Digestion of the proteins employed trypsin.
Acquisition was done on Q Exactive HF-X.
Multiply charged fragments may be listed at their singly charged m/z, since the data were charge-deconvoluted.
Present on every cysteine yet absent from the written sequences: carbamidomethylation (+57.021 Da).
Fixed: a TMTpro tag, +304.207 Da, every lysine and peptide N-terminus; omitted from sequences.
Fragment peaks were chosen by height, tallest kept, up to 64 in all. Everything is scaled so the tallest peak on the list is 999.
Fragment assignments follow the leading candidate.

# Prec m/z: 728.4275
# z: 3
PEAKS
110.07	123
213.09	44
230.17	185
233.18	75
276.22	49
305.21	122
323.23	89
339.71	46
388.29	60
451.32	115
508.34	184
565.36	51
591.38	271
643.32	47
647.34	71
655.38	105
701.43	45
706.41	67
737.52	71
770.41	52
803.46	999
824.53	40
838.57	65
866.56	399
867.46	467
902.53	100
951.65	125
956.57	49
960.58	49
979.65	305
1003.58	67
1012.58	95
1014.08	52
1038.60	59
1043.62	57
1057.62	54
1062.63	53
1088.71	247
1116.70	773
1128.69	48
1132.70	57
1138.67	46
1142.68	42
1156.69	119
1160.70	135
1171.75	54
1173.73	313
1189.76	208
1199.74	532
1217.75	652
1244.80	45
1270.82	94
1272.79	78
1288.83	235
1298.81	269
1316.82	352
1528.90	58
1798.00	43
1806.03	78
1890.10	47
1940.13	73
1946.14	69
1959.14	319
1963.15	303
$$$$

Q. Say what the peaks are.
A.
mz,ion
110.07,H immonium
213.09,internal PD
305.21,intact tag
451.32,y1
508.34,y2
591.38,y3-CH4SO
655.38,y3
706.41,y4-CH4SO
737.52,b1
770.41,y4
803.46,y5-CH4SO
838.57,a2
866.56,b2
867.46,y5
902.53,y6-CH4SO
951.65,a3
979.65,b3
1003.58,y7-CH4SO
1088.71,a4
1116.70,b4
1189.76,a5
1199.74,b5-H2O
1217.75,b5
1288.83,a6
1298.81,b6-H2O
1316.82,b6
1528.90,b8

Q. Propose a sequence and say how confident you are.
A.
* KEIHTVPDM[Oxidation]GK [0.99]

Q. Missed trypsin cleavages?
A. Missed after K1; count 1.